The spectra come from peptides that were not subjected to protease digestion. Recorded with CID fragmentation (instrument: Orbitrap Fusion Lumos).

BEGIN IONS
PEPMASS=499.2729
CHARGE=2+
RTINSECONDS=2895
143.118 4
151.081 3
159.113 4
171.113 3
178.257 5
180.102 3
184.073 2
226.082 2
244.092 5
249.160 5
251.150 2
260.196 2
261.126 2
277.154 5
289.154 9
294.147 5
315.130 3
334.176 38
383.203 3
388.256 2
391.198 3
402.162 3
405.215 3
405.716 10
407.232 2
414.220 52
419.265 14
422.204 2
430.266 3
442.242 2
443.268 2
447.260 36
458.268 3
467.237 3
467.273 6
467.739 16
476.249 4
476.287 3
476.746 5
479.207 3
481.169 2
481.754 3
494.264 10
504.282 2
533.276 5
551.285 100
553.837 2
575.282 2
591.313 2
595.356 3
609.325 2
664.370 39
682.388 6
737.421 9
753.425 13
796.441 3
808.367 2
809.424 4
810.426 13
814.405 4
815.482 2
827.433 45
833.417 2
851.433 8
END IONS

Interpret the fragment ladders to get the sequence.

Precursor m/z = 499.2729, charge = 2+, neutral mass = 996.531 Da.

y series, C-terminal end first, starting from the mass of water plus a proton (19.018):
y2 294.147: +275.129 = a gap consistent with F + Q, or K + M(+15.99)
y3 407.232: +113.085 = L/I
y4 494.264: +87.032 = S
y5 551.285: +57.021 = G
y6 664.370: +113.085 = L/I
y7 827.433: +163.063 = Y
Beyond the last y ion, up to the whole peptide (MH+): 170.11 = a gap consistent with A + V, or G + L/I

b ions: N-terminus first, starting mass one proton (1.007):
b2 171.113: +170.106 = a gap consistent with A + V, or G + L/I
b3 334.176: +163.063 = Y
b4 447.260: +113.084 = L/I
b5 504.282: +57.022 = G
b6 591.313: +87.031 = S
b8 851.433: +260.120 = a gap consistent with L/I + M(+15.99), or P + Y
From the last b ion to the whole peptide (MH+, less water): 128.09 = K

Across the two ladders, b 851.433 to the complement of y 294.147: 147.03 = M(+15.99)

Partial sequence: <gap 170.106>YLGSLM[+15.9949]K. L stands for leucine or isoleucine, which have the same mass.

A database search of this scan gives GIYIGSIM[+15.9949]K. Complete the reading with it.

- GI: calculated 170.106, observed 170.106
The whole peptide comes to 996.531 Da, against 996.531 measured.

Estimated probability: 99%
Matched peaks: 294.147 y2, 407.232 y3, 494.264 y4, 551.285 y5, 664.370 y6, 827.433 y7, 414.220 y7^2, 171.113 b2, 334.176 b3, 447.260 b4, 504.282 b5, 591.313 b6, 851.433 b8, 430.266 y4-CH4SO, 476.249 y4-H2O, 533.276 y5-H2O, 809.424 y7-H2O, 405.215 y7-H2O^2, 833.417 b8-H2O, 143.118 a2, 419.265 a4, 476.287 a5, 467.273 parent-CH4SO^2, 249.160 internal IY-CO, 261.126 internal IM[+15.9949], 277.154 internal IY
Probably co-isolated: NEASVLHNL (2+, m/z 498.76): 244.092 b2, 315.130 b3, 383.203 y3, 402.162 b4, 595.356 y5, 682.388 y6, 753.425 y7